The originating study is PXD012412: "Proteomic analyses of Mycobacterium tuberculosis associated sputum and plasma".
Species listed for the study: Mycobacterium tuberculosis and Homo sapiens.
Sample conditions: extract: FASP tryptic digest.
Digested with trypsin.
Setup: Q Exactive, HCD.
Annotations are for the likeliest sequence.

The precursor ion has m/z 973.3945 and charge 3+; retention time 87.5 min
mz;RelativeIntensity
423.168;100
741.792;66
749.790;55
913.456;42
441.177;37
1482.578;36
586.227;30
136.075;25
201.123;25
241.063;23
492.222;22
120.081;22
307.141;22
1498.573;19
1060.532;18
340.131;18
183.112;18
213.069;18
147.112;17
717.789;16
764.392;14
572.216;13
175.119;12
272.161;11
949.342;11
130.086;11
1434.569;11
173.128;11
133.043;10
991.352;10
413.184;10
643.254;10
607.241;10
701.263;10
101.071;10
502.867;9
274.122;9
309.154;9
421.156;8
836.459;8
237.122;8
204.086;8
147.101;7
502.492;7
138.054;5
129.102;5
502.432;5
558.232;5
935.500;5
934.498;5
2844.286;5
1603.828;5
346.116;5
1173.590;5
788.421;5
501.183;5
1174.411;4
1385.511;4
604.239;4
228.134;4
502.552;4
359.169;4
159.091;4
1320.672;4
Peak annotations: 147.112 y1 +K, 307.141 y2 +C[Carbamidomethyl], 492.222 y4 +GQ, 607.241 y5 +D, 1174.411 y9, 1385.511 y11 +PN, 1482.578 y12 +P, 741.792 y12++, 241.063 b2 +C[Pyro-carbamidomethyl]P, 340.131 b3 +V, 441.177 b4 +T, 604.239 b5 +Y, 949.342 b8 +GQC[Carbamidomethyl], 129.102 y1-H2O, 130.086 y1-NH3, 423.168 b4-H2O, 586.227 b5-H2O, 643.254 b6-H2O, 213.069 a2, 413.184 a4, 173.128 internal VT-CO, 183.112 internal VT-H2O, 201.123 internal VT, 228.134 internal LN, 274.122 internal C[Carbamidomethyl]L, 309.154 internal NPP, 346.116 internal GQC[Carbamidomethyl], 359.169 internal PNF, 421.156 internal C[Carbamidomethyl]LM[Oxidation], 101.071 immonium Q, 120.081 immonium F, 133.043 immonium C(cam), 136.075 immonium Y
Interpretation: C[Pyro-carbamidomethyl]PVTYGQC[Carbamidomethyl]LM[Oxidation]LNPPNFC[Carbamidomethyl]EMDGQC[Carbamidomethyl]K 0.70